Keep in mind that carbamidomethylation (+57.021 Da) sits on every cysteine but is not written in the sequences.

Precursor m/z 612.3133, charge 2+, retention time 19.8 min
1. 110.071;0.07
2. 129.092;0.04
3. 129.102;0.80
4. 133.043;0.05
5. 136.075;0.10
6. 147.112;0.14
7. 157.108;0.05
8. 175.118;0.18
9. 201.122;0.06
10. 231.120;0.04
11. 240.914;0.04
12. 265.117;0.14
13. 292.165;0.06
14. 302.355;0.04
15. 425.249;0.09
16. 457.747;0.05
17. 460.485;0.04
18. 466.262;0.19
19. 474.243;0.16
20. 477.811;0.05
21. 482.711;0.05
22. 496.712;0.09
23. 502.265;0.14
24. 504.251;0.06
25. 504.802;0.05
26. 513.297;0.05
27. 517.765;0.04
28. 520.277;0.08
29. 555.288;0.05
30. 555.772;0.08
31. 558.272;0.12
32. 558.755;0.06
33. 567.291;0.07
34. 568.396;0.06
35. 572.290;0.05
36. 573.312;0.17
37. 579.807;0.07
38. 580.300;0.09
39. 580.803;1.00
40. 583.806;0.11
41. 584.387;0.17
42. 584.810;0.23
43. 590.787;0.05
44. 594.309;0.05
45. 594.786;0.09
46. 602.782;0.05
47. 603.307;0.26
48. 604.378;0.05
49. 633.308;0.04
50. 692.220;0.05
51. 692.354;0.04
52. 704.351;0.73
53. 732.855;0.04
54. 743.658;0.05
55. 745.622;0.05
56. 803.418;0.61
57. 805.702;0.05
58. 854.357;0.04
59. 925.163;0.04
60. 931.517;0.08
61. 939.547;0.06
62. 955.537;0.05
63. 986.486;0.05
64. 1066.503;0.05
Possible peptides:
#1 EYKVMVNGQR	0.99
Mods: none
Calculated monoisotopic mass: 1222.6128 Da
Backbone bonds with an ion: 6 of 9
Residues the ladder does not order: E1-Y2, N7-Q9
Annotated peaks: 175.12 = y1, 474.24 = y4, 573.31 = y5, 704.35 = y6, 803.42 = y7, 931.52 = y8, 466.26 = y8^2, 520.28 = b4, 157.11 = y1-18, 457.75 = y8-17^2, 502.27 = b4-18, 633.31 = b5-18, 265.12 = a2, 603.31 = parent-18^2, 136.08 = imm Y

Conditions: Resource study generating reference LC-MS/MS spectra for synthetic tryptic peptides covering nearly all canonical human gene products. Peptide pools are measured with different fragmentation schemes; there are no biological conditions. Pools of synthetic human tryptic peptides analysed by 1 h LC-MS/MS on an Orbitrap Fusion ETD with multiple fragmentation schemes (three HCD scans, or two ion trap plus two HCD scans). Sample details: run type: standard. Fragmentation was carried out by HCD. Sample: chemically synthesised peptides.